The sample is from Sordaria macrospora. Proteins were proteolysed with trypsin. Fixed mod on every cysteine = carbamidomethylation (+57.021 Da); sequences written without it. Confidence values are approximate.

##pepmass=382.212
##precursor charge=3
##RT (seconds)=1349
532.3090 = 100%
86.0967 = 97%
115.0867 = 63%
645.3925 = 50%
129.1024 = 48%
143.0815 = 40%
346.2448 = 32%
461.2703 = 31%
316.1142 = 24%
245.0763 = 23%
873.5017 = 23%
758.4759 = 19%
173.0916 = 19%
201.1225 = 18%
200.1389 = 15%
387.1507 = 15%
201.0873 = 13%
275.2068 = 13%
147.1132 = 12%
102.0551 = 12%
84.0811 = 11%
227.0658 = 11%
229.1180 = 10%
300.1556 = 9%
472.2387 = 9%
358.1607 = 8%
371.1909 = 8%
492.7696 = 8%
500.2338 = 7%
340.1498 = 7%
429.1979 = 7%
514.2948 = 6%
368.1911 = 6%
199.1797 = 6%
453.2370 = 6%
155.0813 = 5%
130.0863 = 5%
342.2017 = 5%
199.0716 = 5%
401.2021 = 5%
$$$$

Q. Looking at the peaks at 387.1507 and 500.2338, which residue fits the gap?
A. With a residue mass of 113.0841, leucine or isoleucine (L/I) matches the gap of 113.0831.

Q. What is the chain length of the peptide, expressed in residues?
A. 11 amino acid residues.

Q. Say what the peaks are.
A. 532.31 is y(5), 86.10 is immonium L/I, 115.09 is a(2), 645.39 is y(6), 129.10 is y(1)-H2O, 143.08 is b(2), 346.24 is y(3), 461.27 is y(4), 316.11 is int AED, 245.08 is int ED, 873.50 is y(8), 758.48 is y(7), 173.09 is int AE-CO, 201.12 is int DL-CO, 200.14 is int AK, 387.15 is b(4), 201.09 is int AE, 275.21 is y(2), 147.11 is y(1), 102.06 is immonium E, 84.08 is immonium K-NH3, 227.07 is int ED-H2O, 229.12 is int DL, 300.16 is int LAD, 472.24 is a(5), 358.16 is int EDL, 371.19 is int LADA, 492.77 is y(9)-H2O++, 500.23 is b(5), 340.15 is int EDL-H2O, 429.20 is int AEDL, 514.29 is y(5)-H2O, 130.09 is y(1)-NH3, 342.20 is int DLL

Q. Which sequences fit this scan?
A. AAEDLLADAKK
Probability: 99%

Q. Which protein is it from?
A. O-methyltransferase C-terminal domain-containing protein (SMACR_07609, A0A8S8ZZM5), residues 87 to 97.

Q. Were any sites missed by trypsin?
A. 1, C-terminal to K10.

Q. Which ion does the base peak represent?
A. The peak at m/z 532.3090 belongs to y(5), i.e. the last 5 residues (ADAKK), charge 1+.

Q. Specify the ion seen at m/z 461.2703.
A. mz=461.2703; ion=y(4); description=the last 4 residues (DAKK), charge 1+